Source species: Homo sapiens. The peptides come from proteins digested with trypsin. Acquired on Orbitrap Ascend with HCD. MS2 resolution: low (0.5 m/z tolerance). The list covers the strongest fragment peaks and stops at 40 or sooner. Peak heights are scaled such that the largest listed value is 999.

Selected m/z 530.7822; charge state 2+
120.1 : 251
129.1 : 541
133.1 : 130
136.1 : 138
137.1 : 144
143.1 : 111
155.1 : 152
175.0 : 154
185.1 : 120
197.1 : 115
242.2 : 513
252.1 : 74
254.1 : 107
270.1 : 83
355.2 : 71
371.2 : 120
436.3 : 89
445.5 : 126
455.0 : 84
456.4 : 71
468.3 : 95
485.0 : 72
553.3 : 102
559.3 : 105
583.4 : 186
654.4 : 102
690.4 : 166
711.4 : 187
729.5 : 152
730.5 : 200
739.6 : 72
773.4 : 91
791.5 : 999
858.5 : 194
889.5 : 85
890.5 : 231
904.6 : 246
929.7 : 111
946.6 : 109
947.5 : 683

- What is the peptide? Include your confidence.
  MAFGATLDVK(+8.01) [very strong, 99%]

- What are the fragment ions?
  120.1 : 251 F immonium
129.1 : 541 ?
133.1 : 130 ?
136.1 : 138 ?
137.1 : 144 y1-H2O
143.1 : 111 ?
155.1 : 152 y1
175.0 : 154 a2
185.1 : 120 b2-H2O
197.1 : 115 ?
242.2 : 513 ?
252.1 : 74 ?
254.1 : 107 y2
270.1 : 83 ?
355.2 : 71 ?
371.2 : 120 ?
436.3 : 89 ?
445.5 : 126 ?
455.0 : 84 ?
456.4 : 71 y9-H2O(2+)
468.3 : 95 ?
485.0 : 72 ?
553.3 : 102 ?
559.3 : 105 ?
583.4 : 186 y5
654.4 : 102 y6
690.4 : 166 ?
711.4 : 187 y7
729.5 : 152 ?
730.5 : 200 ?
739.6 : 72 ?
773.4 : 91 ?
791.5 : 999 ?
858.5 : 194 y8
889.5 : 85 ?
890.5 : 231 ?
904.6 : 246 ?
929.7 : 111 y9
946.6 : 109 ?
947.5 : 683 ?

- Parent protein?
  Protein transport protein Sec23B (SEC23B, Q15437), residues 402 to 411.

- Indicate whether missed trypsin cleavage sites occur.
  No missed cleavages.

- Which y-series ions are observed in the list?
  y1, y2, y5, y6, y7, y8 and y9.